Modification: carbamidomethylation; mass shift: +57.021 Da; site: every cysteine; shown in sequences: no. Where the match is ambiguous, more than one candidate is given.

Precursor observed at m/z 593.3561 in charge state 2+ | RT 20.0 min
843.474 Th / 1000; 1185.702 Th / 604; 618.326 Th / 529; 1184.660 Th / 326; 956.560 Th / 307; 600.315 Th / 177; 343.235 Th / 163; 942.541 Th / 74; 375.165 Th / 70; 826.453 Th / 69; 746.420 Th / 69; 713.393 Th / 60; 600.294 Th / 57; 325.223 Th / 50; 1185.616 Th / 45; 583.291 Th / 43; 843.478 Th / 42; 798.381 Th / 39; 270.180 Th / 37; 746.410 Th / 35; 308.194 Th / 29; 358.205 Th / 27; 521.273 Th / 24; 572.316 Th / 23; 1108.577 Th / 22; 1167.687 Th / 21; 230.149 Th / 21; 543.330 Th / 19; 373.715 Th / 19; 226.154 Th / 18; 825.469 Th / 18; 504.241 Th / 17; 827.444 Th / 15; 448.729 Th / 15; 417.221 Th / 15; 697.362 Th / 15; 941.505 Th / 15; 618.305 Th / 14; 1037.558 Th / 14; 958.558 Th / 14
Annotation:
y3 358.205
y4 521.273
y5 618.326
y6 746.420
y6²⁺ 373.715
y7 843.474
y8 956.560
b2 230.149
b3 343.235
b8 942.541
y2-H2O 226.154
y4-NH3 504.241
y7-NH3 826.453
b3-H2O 325.223
prec 1185.702
int PYN 375.165
int PKPYN 600.315
Rank 1: TKLPKPYNPK (99%)
Formula: C56H92N14O14
Calculated monoisotopic mass: 1184.6917 Da
Precursor mass error: +5.0 ppm
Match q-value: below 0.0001
Residues whose order the peaks leave open: T1-K2, P9-K10

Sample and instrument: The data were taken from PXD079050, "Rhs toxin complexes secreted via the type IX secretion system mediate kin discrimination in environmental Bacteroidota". Species: Chryseobacterium nematophagum. Sample conditions: material: culture supernatant (secreted proteins); time: overnight culture; extract: TCA precipitation. Digestion was done with trypsin. MS/MS acquired on timsTOF HT.